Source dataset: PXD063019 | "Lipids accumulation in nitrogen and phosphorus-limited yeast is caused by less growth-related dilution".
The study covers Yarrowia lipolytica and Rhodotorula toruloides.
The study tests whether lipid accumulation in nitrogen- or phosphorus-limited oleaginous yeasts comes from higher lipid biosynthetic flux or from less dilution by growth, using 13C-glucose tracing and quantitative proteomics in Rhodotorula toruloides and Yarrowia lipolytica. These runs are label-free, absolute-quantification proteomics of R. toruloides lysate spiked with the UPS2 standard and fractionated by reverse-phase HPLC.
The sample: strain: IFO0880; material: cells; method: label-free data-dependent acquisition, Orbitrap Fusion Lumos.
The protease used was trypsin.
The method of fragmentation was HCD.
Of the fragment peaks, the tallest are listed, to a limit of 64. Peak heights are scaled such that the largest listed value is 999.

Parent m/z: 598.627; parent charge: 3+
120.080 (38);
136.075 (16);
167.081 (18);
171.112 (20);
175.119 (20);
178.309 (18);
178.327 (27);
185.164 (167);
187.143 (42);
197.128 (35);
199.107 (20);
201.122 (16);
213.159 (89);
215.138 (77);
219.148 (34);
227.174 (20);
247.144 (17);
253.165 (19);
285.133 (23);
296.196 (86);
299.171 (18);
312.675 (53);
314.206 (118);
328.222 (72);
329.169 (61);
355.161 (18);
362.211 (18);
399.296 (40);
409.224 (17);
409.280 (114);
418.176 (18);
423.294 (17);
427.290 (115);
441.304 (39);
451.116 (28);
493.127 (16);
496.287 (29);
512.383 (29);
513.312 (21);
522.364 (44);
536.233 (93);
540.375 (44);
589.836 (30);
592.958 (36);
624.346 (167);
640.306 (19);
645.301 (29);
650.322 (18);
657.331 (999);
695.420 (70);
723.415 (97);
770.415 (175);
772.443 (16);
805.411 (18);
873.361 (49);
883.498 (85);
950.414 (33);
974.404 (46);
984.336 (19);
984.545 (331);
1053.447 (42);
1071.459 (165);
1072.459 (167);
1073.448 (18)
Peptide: IRPEQVPTC(nem)ELC(nem)R
Probability: 0.99
Modified residues: N-ethylmaleimide on C9 and N-ethylmaleimide on C12 | Molecular formula: C76H124N22O24S2 | Calculated mass: 1792.8600 Da | Explained intensity: 24% | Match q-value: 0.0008
Explained peaks:
  624.346 b5
  1072.459 y7 isotope
  1071.459 y7
  723.415 b6
  536.233 y7^2
  695.420 a6
  312.675 b5^2
  873.361 y5
  974.404 y6
  1053.447 y7-H2O
  496.287 b4
  645.301 y4
  175.119 y1
  253.165 b2-NH3
  362.211 b6^2